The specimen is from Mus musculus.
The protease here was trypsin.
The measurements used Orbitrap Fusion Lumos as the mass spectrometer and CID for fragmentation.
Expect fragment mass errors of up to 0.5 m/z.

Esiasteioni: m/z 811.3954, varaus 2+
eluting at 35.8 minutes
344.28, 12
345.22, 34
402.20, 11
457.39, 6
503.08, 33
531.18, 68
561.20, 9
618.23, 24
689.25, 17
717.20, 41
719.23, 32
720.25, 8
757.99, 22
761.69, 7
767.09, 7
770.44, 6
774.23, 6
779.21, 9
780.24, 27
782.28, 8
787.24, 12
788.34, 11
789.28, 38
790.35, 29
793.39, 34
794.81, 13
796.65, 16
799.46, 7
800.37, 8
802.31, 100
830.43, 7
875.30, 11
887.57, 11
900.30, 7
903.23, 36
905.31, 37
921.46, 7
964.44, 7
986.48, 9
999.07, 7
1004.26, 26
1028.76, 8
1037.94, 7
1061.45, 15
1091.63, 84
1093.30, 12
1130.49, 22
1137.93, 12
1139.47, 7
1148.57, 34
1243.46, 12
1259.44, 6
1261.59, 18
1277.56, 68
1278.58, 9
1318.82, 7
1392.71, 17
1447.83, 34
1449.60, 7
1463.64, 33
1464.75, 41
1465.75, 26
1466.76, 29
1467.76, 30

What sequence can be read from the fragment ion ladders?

The neutral mass calculated from the precursor m/z 811.3954 and charge 2+ is 1620.776 Da.

We read the y series from the C-terminus, starting from water plus a proton (19.018):
y ion 561.20: +542.18 = an unassigned stretch
y ion 618.23: +57.03 = G
y ion 719.23: +101.00 = T
y ion 905.31: +186.08 = W
y ion 1091.63: +186.32 = W
y ion 1277.56: +185.93 = a gap that may be W, or A + D, or E + G, or S + V (this step gives no order)
From the last y ion to the whole peptide (MH+): 344.22 = D with the terminal +229.16

b series, read from the N-terminus, beginning at a proton (1.007):
b1 345.22: +344.21 = D with the terminal +229.16
b2 402.20: +56.98 = G
b3 531.18: +128.98 = E
b4 717.20: +186.02 = W
b5 903.23: +186.03 = W
b6 1004.26: +101.03 = T
b7 1061.45: +57.19 = G
b8 1148.57: +87.12 = S
b9 1261.59: +113.02 = L/I
b ion 1447.83: +186.24 = a gap that may be W, or A + D, or E + G, or S + V (this step gives no order)
How far from the last b ion to MH+ minus water? 155.94 = R

These singly charged ions give only part of the sequence: [TMT6plex]-DGEWWTGSL[186.24 Da]R. Leu and Ile weigh the same, so both are written L.

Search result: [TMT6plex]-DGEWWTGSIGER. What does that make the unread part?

GE accounts for the 186.24 gap (calc. 186.064).
Total: 1620.774 Da calculated, 1620.776 Da from the precursor.

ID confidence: 0.99
Identified fragments:
m/z 345.22: b1
m/z 402.20: b2
m/z 503.08: a3
m/z 531.18: b3
m/z 561.20: y5
m/z 618.23: y6
m/z 689.25: a4
m/z 717.20: b4
m/z 719.23: y7
m/z 720.25: y7 iso1
m/z 802.31: precursor-H2O 2+
m/z 875.30: a5
m/z 903.23: b5
m/z 905.31: y8
m/z 986.48: b6-H2O
m/z 1004.26: b6
m/z 1061.45: b7
m/z 1091.63: y9
m/z 1130.49: b8-H2O
m/z 1148.57: b8
m/z 1243.46: b9-H2O
m/z 1259.44: y11-H2O
m/z 1261.59: b9
m/z 1277.56: y11
m/z 1278.58: y11 iso1
m/z 1447.83: b11